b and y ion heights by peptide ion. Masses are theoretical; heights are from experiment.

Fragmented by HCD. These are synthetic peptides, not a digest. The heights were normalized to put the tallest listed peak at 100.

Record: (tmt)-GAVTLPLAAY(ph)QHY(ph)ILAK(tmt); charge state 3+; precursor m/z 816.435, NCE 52
287.1917,"26" (b1)
358.2288,"66" (b2)
376.2757,"39" (y1)
447.3128,"24" (y2)
457.2972,"65" (b3)
558.3448,"100" (b4)
560.3969,"16" (y3)
671.4290,"64" (b5)
673.4810,"8" (y4)
768.4817,"4" (b6)
881.5658,"5" (b7)
916.5106,"2" (y5)
952.6029,"2" (b8)

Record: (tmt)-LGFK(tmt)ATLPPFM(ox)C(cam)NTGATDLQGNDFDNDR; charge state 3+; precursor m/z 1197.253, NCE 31
175.1190,"15" (y1)
290.1459,"3" (y2)
343.2543,"8" (b1)
404.1888,"28" (y3)
452.8047,"3" (b4 2+)
488.3232,"5" (b5 2+)
519.2158,"8" (y4)
538.8470,"36" (b6 2+)
547.3442,"3" (b3)
595.3891,"100" (b7 2+)
643.9155,"21" (b8 2+)
666.2842,"23" (y5)
765.9761,"15" (b10 2+)
781.3111,"8" (y6)
839.4938,"8" (b11 2+)
895.3541,"5" (y7)
904.6021,"5" (b4)
919.5091,"3" (b12 2+)
952.3755,"31" (y8)
975.6392,"8" (b5)
1027.0544,"8" (b14 2+)
1055.5651,"5" (b15 2+)
1076.6869,"21" (b6)
1080.4341,"10" (y9)
1091.0836,"8" (b16 2+)
1141.6075,"3" (b17 2+)
1152.4683,"3" (y20 2+)
1189.7709,"100" (b7)
1193.5182,"31" (y10)
1199.1210,"13" (b18 2+)
1200.9946,"46" (y21 2+)
1255.6630,"5" (b19 2+)
1308.5450,"10" (y11)
1319.6923,"5" (b20 2+)
1409.5928,"13" (y12)
1480.6299,"5" (y13)
1530.9448,"3" (b10)
1537.6514,"13" (y14)
1638.6990,"5" (y15)

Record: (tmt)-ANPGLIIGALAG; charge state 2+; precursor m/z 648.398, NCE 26
260.1605,"7" (y3)
415.2502,"7" (b2)
501.3031,"3" (y6)
569.3245,"3" (b4)
682.4086,"69" (b5)
795.4926,"100" (b6)
908.5767,"31" (b7)
965.5981,"17" (b8)
1036.6353,"86" (b9)